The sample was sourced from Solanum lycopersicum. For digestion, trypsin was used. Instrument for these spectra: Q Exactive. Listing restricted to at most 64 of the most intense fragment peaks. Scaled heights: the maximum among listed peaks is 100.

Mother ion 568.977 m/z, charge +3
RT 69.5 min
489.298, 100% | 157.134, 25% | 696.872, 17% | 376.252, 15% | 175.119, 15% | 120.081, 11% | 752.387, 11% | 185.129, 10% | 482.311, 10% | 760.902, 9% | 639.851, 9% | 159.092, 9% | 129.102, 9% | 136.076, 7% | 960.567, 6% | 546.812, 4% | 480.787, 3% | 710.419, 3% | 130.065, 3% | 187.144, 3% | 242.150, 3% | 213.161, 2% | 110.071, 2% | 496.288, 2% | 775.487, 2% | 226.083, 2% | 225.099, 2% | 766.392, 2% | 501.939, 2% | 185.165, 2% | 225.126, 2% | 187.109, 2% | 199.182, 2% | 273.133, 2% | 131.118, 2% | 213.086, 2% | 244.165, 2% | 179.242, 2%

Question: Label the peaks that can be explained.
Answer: 175.119 y1 +R; 482.311 y4 +PPL; 376.252 y6 2+ +LR; 489.298 y8 2+ +PE; 546.812 y9 2+ +D; 639.851 y10 2+ +W; 696.872 y11 2+ +N; 760.902 y12 2+ +Q; 185.129 b2 +AL; 960.567 y8-NH3; 480.787 y8-NH3 2+; 752.387 y12-NH3 2+; 157.134 a2; 213.086 internal-DP; 242.150 internal-LQ; 496.288 internal-PELR; 159.092 imm. W

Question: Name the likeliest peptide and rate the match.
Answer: ALQNWDPELRPPLR
Estimated probability: 99%